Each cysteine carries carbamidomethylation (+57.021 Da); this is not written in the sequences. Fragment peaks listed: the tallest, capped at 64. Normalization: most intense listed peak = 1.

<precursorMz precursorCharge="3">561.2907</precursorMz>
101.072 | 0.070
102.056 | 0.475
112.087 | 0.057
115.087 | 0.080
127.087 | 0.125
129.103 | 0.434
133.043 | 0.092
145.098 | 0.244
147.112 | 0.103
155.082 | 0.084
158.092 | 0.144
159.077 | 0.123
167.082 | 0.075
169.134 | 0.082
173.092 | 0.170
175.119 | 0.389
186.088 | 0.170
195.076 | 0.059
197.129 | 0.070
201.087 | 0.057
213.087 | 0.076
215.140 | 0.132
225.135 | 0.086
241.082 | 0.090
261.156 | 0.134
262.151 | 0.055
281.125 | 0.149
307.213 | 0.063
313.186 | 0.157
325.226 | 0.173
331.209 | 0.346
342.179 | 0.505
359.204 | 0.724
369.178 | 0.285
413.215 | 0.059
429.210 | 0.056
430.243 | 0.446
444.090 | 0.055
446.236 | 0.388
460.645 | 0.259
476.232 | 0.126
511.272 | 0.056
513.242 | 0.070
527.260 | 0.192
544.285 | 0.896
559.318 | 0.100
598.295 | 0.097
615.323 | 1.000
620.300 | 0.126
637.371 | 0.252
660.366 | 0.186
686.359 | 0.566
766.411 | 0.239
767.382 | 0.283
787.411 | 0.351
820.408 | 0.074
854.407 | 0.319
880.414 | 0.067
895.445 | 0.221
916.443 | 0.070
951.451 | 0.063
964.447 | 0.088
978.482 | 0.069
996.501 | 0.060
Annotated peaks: 175.12 (y1 +R), 262.15 (y2 +S), 359.20 (y3 +P), 430.24 (y4 +A), 544.29 (y5 +N), 615.32 (y6 +A), 686.36 (y7 +A), 787.41 (y8 +T), 916.44 (y9 +E), 325.23 (b3 +KPV), 637.37 (b7), 766.41 (b8 +E), 996.50 (b10 +ET), 158.09 (y1-NH3), 342.18 (y3-NH3), 413.22 (y4-NH3), 527.26 (y5-NH3), 598.30 (y6-NH3), 307.21 (b3-H2O), 127.09 (int GP-CO), 145.10 (int TA-CO), 155.08 (int GP), 159.08 (int SA), 169.13 (int PV-CO), 173.09 (int TA), 186.09 (int AN), 197.13 (int PV), 201.09 (int AE), 102.06 (immonium E), 112.09 (immonium R-NH3)
Best candidate: KPVGPSAEETAANAPSR - very high
Mods: none
Theoretical neutral mass: 1680.8431 Da
Mass error: +4.3 ppm
Share of listed intensity explained: 61%
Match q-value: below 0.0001
Source protein: Ribosomal RNA small subunit methyltransferase H (rsmH, A0AA87TFF3)
Residues: 284-300

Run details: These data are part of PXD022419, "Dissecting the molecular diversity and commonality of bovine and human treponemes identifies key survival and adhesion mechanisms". Sample conditions: material: cell pellet. Digestion of the proteins employed trypsin. The instrument in this experiment was Q Exactive.